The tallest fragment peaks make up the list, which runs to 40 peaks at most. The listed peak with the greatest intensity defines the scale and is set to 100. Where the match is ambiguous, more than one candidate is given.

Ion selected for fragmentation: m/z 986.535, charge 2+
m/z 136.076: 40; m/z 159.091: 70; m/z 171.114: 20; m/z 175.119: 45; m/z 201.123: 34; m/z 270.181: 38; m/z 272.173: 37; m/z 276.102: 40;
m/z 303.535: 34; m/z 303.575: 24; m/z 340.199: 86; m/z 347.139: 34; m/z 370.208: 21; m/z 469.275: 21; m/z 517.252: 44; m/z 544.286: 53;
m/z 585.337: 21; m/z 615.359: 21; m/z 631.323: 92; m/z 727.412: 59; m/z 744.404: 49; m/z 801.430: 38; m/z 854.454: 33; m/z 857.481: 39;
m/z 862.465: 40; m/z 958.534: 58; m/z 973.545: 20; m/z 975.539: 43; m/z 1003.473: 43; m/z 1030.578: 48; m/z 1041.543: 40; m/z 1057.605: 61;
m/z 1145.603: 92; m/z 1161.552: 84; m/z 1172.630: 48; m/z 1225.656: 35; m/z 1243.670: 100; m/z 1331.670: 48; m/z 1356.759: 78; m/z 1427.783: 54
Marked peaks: y3 = 340.199, y5 = 544.286, y6 = 631.323, y7 = 744.404, y8 = 857.481, y9 = 958.534, y10 = 1057.605, y11 = 1172.630, y12 = 1243.670, y13 = 1356.759, y14 = 1427.783, b3 = 270.181, y12-H2O = 1225.656, internal GL = 171.114, internal LS = 201.123, internal SGM = 276.102, internal SGMA = 347.139
Ranked matches:
#1 VGLSGMAIADVTLLSGFHAL (confidence 99%)
Monoisotopic mass: 1971.0499 Da
Precursor neutral mass: 1971.055 Da
Peptide ends: one end was not made by the enzyme

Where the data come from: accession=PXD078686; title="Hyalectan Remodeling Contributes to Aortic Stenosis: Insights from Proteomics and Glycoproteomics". The biological material was derived from Homo sapiens. Recorded for this sample: material: aortic valve leaflet; extract: 4 M guanidine hydrochloride extract (core matrisome), deglycosylated. Digestion enzyme: trypsin. Instrument = Q Exactive HF; fragmentation = HCD.